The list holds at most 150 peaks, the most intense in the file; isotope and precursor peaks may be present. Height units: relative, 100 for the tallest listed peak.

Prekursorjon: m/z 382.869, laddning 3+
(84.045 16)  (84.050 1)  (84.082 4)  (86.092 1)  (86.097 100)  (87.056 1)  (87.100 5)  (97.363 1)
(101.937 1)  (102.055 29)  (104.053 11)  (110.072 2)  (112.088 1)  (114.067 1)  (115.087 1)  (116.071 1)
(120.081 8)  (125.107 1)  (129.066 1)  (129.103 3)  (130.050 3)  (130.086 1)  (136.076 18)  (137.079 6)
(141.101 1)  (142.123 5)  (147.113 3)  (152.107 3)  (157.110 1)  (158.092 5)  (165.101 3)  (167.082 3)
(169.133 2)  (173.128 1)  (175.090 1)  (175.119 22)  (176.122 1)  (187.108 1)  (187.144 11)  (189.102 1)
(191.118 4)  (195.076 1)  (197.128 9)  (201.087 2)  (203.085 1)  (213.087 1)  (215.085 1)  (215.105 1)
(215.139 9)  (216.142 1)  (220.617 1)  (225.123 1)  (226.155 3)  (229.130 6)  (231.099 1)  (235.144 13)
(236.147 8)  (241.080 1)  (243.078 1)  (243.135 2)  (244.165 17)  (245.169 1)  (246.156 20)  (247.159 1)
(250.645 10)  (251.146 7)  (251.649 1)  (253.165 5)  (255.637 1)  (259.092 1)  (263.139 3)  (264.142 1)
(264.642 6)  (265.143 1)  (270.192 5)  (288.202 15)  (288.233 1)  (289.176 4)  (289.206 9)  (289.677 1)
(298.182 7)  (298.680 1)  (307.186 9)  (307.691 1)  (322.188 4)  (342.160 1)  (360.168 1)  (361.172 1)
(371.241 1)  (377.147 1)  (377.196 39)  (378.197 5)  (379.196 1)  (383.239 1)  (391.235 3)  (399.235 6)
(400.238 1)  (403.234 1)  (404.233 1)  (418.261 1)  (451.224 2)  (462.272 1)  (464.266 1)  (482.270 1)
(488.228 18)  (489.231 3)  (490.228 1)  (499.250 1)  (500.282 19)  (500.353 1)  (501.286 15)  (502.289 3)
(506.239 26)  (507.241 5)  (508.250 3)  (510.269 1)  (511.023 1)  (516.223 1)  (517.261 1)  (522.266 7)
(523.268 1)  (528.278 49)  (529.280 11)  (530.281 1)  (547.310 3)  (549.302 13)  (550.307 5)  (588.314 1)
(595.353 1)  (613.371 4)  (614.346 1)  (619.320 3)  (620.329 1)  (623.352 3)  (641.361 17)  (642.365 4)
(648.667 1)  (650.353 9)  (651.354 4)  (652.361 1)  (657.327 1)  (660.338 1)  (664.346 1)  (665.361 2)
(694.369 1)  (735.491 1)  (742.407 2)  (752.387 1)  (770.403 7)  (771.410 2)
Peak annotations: 86.097 immonium L/I; 528.278 b(4); 377.196 y(3); 102.055 immonium E; 506.239 y(4); 175.119 y(1); 246.156 y(2); 500.282 a(4); 488.228 y(4)-H2O; 641.361 b(5); 84.045 immonium E-H2O; 529.280 b(4) isotope; 104.053 immonium M; 770.403 b(6); 229.130 y(2)-NH3; 264.642 b(4)^2; 399.235 b(3); 378.197 y(3) isotope; 253.165 b(2)-NH3; 507.241 y(4) isotope; 87.100 immonium L/I isotope; 158.092 y(1)-NH3; 270.192 b(2); 642.365 b(5) isotope; 191.118 b(3)-H2O^2; 613.371 a(5); 619.320 y(5); 489.231 y(4)-H2O isotope; 623.352 b(5)-H2O; 742.407 a(6); 771.410 b(6) isotope; 243.135 int EL; 451.224 b(7)^2; 360.168 y(3)-NH3; 112.088 immonium R-NH3; 203.085 int MA; 189.102 y(3)^2; 371.241 a(3); 231.099 int EE-CO; 517.261 y(8)^2; 225.123 int EL-H2O; 510.269 b(4)-H2O; 175.090 int MA-CO; 400.238 b(3) isotope; 176.122 y(1) isotope; 247.159 y(2) isotope; 157.110 y(1)-H2O; 620.329 y(5) isotope; 379.196 y(3) 2nd isotope; 265.143 b(4)^2 isotope; 530.281 b(4) 2nd isotope; 259.092 int EE; 255.637 b(4)-H2O^2; 752.387 b(6)-H2O; 361.172 y(3)-NH3 isotope; 241.080 int EE-H2O
Proposed peptide: LREELEMAR
How sure: tentative, 50%
Next best: LREEIEMAR (tentative, 50%)
These differ only by I and L, which have the same mass.
Measured neutral mass: 1145.585 Da
Likely also present: LTSAFPK [z=2] - 147.113 y(1); 215.139 b(2); 244.165 y(2); 391.235 y(3); 462.272 y(4); 549.302 y(5); 650.353 y(6)

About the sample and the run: Source species: Paracoccus denitrificans SD1. Cell pellets lysed in detergent with heat and sonication, reduced (TCEP), alkylated (iodoacetamide), SP3 cleanup and tryptic digest, C18 desalting; nanoLC C18 reversed-phase, Orbitrap, data-independent acquisition. Sample details: material: cells. The protein sample was treated with trypsin for digestion. Acquired on Orbitrap Exploris 480 with HCD.